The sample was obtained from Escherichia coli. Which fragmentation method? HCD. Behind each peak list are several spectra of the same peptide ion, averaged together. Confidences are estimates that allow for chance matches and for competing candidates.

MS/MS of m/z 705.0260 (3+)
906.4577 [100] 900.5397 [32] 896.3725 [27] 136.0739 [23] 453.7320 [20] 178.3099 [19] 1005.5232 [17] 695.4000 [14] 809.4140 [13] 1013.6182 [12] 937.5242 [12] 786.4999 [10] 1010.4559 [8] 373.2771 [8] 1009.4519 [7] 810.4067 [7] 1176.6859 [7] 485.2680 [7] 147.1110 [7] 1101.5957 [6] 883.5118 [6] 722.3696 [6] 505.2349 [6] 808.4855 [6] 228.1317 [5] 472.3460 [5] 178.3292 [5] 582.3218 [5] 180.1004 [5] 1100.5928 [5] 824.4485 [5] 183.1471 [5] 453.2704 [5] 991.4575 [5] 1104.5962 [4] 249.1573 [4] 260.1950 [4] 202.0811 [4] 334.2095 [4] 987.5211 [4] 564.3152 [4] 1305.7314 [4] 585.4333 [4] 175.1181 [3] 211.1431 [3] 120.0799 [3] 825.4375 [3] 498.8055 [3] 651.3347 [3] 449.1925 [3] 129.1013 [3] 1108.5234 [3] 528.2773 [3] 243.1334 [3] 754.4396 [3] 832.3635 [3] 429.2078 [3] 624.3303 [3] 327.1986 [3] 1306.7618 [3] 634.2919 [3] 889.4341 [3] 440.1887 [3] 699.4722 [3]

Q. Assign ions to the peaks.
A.
imm(F)	120.08
y1	175.12
int(LE)	243.13
y8^2+	453.73
y4	564.32
b7	634.29
y5	651.33
y6	722.37
y7	809.41
y15-H2O^2+	810.41
b9-CH4SO	832.36
y8-NH3	889.43
b9	896.37
y8	906.46
y9-H2O	987.52
b10-H2O	991.46
y9	1005.52
b10	1009.45
b10 iso1	1010.46
y10	1104.60
b11	1108.52

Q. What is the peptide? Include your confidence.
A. LM(+15.99)AGSTGFDLVVPSASFLER
Est. probability: 0.99